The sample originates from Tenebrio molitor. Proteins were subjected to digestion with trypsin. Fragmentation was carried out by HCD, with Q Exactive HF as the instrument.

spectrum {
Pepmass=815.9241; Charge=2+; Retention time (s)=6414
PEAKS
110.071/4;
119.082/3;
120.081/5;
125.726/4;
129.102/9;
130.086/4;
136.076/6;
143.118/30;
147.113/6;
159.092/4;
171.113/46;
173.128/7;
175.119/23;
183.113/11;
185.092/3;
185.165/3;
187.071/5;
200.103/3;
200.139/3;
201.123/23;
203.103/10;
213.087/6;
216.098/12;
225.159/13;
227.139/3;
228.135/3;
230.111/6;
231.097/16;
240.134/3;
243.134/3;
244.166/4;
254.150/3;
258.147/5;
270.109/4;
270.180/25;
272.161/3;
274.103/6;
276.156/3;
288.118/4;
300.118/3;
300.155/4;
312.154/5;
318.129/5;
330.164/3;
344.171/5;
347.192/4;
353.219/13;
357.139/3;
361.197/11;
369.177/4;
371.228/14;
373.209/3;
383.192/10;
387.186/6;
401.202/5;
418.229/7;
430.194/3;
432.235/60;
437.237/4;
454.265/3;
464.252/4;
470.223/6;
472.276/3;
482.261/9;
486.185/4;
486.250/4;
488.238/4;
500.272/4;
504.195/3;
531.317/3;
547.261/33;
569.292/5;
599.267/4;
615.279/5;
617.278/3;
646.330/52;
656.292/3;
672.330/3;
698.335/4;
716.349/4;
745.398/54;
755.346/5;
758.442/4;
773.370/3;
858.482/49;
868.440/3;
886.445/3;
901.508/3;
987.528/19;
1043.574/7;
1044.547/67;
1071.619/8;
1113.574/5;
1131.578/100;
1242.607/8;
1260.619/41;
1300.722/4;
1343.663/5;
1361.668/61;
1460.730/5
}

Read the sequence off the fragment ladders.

The precursor's neutral mass is 1629.834 Da, given m/z 815.9241 and charge 2+.

y series (read from the C-terminus; start 19.018, water plus a proton):
y1 175.119: +156.101 = R
y2 361.197: +186.078 = W
y3 432.235: +71.038 = A
y4 547.261: +115.026 = D
y5 646.330: +99.069 = V
y6 745.398: +99.068 = V
y7 858.482: +113.084 = L/I
y8 987.528: +129.046 = E
y9 1044.547: +57.019 = G
y10 1131.578: +87.031 = S
y11 1260.619: +129.041 = E
y12 1361.668: +101.049 = T
y13 1460.730: +99.062 = V
End of the y ladder to MH+: 170.11 = possibly A + V, or G + L/I (order not shown)

b ions: N-terminus first, starting mass one proton (1.007):
b2 171.113: +170.106 = possibly A + V, or G + L/I (order not shown)
b3 270.180: +99.067 = V
b4 371.228: +101.048 = T
b5 500.272: +129.044 = E
b(n) 773.370: +273.098 = possibly C(+57.02) + L/I, or S + W (order not shown)
b(n) 886.445: +113.075 = L/I

These singly charged ions give only part of the sequence: {170.106}VTESGELVVDAWR. L stands for leucine or isoleucine, which have the same mass.

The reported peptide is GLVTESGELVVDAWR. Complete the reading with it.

- GL: calculated 170.106, observed 170.106
Total: 1629.836 Da calculated, 1629.834 Da from the precursor.

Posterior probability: 99%
What each peak is:
y10: 1131.58
y9: 1044.55
y12: 1361.67
y3: 432.24
y6: 745.40
y5: 646.33
y7: 858.48
b2: 171.11
y11: 1260.62
y4: 547.26
a2: 143.12
b3: 270.18
y1: 175.12
internal VT: 201.12
y8: 987.53
internal TE: 231.10
b4: 371.23
b4-H2O: 353.22
internal VT-H2O: 183.11
y2: 361.20
internal TE-CO: 203.10
b5-H2O: 482.26
y11-H2O: 1242.61
internal VT-CO: 173.13
internal SGEL: 387.19
internal ESG: 274.10
internal TE-H2O: 213.09
internal TES: 318.13
y12-H2O: 1343.66
b6-H2O: 569.29
y10-H2O: 1113.57
internal VTE-H2O: 312.15
internal GE: 187.07
y2-NH3: 344.17
y13: 1460.73
internal GEL: 300.16
immonium W: 159.09
b5: 500.27
b9-H2O: 868.44
b9: 886.45
b8: 773.37
y12-H2O 2+: 672.33
internal EL: 243.13
a5: 472.28
internal VTE: 330.16
internal TES-H2O: 300.12